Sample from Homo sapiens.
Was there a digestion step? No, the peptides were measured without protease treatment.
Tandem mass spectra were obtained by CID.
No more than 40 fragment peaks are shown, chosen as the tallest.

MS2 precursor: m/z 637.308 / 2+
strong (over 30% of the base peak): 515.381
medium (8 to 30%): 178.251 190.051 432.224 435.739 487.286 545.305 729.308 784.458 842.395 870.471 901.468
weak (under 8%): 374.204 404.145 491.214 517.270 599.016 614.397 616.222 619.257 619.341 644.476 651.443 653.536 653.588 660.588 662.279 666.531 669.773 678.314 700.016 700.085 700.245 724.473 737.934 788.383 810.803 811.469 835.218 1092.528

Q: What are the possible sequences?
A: [Gln->pyro-Glu]-QEYPDLIHIY (confidence 99%)

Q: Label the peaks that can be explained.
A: y3 at 432.22 | y4 at 545.31 | y7 at 870.47 | y7 2+ at 435.74 | y8 2+ at 517.27 | b3 at 404.15 | b5 at 616.22 | b6 at 729.31 | b7 at 842.40 | b9 at 1092.53
Probably co-isolated: TEM[Oxidation]LPSILNQL (2+, m/z 637.84): y3 at 374.20 | y4 at 487.29 | b4 at 491.21 | y7 at 784.46 | b7 at 788.38 | b8 at 901.47